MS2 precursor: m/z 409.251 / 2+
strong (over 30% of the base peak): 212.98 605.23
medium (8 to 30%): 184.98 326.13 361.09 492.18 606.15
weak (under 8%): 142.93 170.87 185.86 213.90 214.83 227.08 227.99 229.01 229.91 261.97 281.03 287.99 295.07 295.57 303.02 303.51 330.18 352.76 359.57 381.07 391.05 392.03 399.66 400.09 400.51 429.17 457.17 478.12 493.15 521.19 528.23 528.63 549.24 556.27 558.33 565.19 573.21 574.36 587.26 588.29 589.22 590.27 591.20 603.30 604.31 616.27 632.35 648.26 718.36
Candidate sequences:
- VLLMVSR (confidence 0.80)
- VILMVSR (confidence 0.20)
These differ only by I and L, which have the same mass.
Ions assigned, assuming the first: 184.98: a2 | 212.98: b2 | 261.97: y2 | 303.02: y5²⁺ | 326.13: b3 | 361.09: y3 | 457.17: b4 | 492.18: y4 | 493.15: y4+i | 556.27: b5 | 588.29: y5-NH3 | 605.23: y5 | 606.15: y5+i | 718.36: y6

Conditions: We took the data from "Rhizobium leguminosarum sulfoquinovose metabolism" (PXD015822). Sample: Rhizobium cf. leguminosarum. Experimental condition: material: whole cell lysate; treatment: sulfoquinovose. Protease for the digest: trypsin. Tandem mass spectra were obtained on LTQ Orbitrap Elite by means of CID fragmentation. Fragment masses are of low resolution, good to about 0.5 m/z.